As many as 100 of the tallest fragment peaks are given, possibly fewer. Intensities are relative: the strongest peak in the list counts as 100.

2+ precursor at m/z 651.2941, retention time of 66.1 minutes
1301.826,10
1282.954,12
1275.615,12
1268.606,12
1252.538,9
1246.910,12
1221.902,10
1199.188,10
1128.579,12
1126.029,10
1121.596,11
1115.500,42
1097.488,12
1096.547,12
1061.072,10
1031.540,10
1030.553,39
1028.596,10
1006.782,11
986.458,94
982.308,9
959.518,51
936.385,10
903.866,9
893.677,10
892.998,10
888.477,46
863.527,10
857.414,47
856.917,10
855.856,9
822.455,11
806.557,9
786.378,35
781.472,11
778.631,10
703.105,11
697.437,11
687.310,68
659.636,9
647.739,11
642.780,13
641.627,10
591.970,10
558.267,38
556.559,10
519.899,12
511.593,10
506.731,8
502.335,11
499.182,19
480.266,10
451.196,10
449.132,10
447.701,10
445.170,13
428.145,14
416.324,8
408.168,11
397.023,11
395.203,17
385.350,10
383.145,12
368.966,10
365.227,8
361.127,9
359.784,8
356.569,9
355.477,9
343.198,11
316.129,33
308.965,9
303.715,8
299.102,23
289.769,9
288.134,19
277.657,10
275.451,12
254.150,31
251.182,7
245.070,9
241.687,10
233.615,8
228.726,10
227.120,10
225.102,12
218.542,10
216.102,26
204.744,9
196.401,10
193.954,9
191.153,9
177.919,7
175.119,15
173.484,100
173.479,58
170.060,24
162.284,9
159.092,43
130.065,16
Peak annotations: 175.119 (y(1)+ +R) | 395.203 (y(3)+ +YG) | 558.267 (y(4)+ +Y) | 687.310 (y(5)+ +E) | 786.378 (y(6)+ +V) | 857.414 (y(7)+ +A) | 986.458 (y(8)+ +E) | 1115.500 (y(9)+ +E) | 316.129 (b(2)+ +WE) | 445.170 (b(3)+ +E) | 1097.488 (y(9)-H2O+) | 288.134 (a(2)+) | 642.780 (precursor-NH3++) | 159.092 (imm. W)
Candidate peptides: {"WEEAVEYYGR": 0.99}
PTMs: none | Chemical formula: C60H80N14O19 | Precursor mass error: +0.9 ppm | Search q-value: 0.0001 | Precursor neutral mass: 1300.574 Da
Looks chimeric with: ATVAAGEEALTIR, 2+, precursor 651.36. Ions: 343.198 (b(4)+) | 502.335 (y(4)+) | 888.477 (y(8)+) | 959.518 (y(9)+) | 1030.553 (y(10)+)

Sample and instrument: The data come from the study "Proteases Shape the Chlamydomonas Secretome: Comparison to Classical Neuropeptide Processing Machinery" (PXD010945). Source species: Chlamydomonas reinhardtii. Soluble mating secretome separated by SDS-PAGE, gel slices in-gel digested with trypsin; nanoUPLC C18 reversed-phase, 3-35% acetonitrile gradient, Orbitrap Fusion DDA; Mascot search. The proteins underwent trypsin digestion. Which instrument and fragmentation? Orbitrap Fusion and HCD.